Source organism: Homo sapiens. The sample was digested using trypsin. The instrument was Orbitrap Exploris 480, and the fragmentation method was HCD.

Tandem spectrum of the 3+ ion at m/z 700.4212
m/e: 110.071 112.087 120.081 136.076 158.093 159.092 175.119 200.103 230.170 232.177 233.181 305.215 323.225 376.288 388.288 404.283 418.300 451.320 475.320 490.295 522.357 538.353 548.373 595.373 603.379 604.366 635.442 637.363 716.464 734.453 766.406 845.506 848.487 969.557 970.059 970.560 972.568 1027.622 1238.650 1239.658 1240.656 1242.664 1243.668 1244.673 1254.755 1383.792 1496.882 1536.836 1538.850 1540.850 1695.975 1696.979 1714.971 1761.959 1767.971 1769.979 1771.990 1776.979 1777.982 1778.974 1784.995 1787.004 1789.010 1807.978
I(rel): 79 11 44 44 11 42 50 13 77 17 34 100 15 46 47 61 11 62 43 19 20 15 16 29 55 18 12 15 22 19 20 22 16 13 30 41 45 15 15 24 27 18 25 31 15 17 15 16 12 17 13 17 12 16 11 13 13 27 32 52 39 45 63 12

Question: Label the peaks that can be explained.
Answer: y1 +K(tmtpro) (451.320) | y2 +S (538.353) | y3 +G (595.373) | y6 +YIR (1027.622) | y8 +QV (1254.755) | y9 +E (1383.792) | y10 +L (1496.882) | y12 +AQ (1695.975) | y12(2+) (848.487) | b1 +(tmtpro)-V (404.283) | b2 +A (475.320) | b3 +Q (603.379) | b4 +L (716.464) | b5 +E (845.506) | y4-NH3 (734.453) | a1 (376.288) | imm R-NH3 (112.087) | imm Y (136.076) | whole tag (305.215) | y12 isotope (1696.979)

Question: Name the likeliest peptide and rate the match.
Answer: (tmtpro)-VAQLEQVYIRGSK(tmtpro) - high

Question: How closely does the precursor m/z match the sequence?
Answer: Calculated m/z: 700.4205; error: +1.0 ppm.